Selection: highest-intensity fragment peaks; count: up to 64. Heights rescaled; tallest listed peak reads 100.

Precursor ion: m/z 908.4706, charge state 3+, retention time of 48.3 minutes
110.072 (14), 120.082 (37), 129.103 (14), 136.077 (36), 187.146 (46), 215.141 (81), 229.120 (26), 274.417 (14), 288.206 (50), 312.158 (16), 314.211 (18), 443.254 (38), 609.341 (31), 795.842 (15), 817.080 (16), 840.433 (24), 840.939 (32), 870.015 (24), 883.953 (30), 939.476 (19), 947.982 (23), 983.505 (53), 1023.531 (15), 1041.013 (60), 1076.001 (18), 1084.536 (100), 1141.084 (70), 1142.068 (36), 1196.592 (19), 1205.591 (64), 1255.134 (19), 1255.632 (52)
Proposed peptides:
1. TLVELSDAQSPFFGEMALLDRDIR: 0.90
Calculated monoisotopic mass: 2722.3636 Da | Bonds covered: 10 of 23 | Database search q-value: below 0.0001 | From protein: Cyclic nucleotide-binding domain-containing protein (C3Y92_00620, A0A4P6HJ55)
Peaks accounted for:
110.072 14 ?
120.082 37 imm F
129.103 14 ?
136.077 36 ?
187.146 46 a2
215.141 81 b2
229.120 26 internal VE
274.417 14 ?
288.206 50 y2
312.158 16 ?
314.211 18 b3
443.254 38 b4
609.341 31 ?
795.842 15 ?
817.080 16 ?
840.433 24 y14^2+
840.939 32 y14^2+ 13C
870.015 24 ?
883.953 30 y15^2+
939.476 19 b9-H2O
947.982 23 y16^2+
983.505 53 y17^2+
1023.531 15 ?
1041.013 60 y18^2+
1076.001 18 ?
1084.536 100 y19^2+
1141.084 70 y20^2+
1142.068 36 ?
1196.592 19 y21-H2O^2+
1205.591 64 y21^2+
1255.134 19 y22^2+
1255.632 52 y22^2+ 13C

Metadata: Label-free proteomics of sulfate-reducing bacteria grown on different alcohols as electron donors, with lactate as a non-alcohol control, to identify the alcohol dehydrogenases and aldehyde oxidoreductases used. Desulfofundulus kuznetsovii TPOSR was grown on methanol, ethanol, propanediols, butanol, pentanol and heptanol, with and without cobalt and vitamin B12. Desulfofundulus australicum and Solidesulfovibrio carbinolicus were grown on methanol, ethanol and lactate, in biological triplicates. Digested with trypsin. The instrument was Orbitrap Exploris 480, and the fragmentation method was HCD.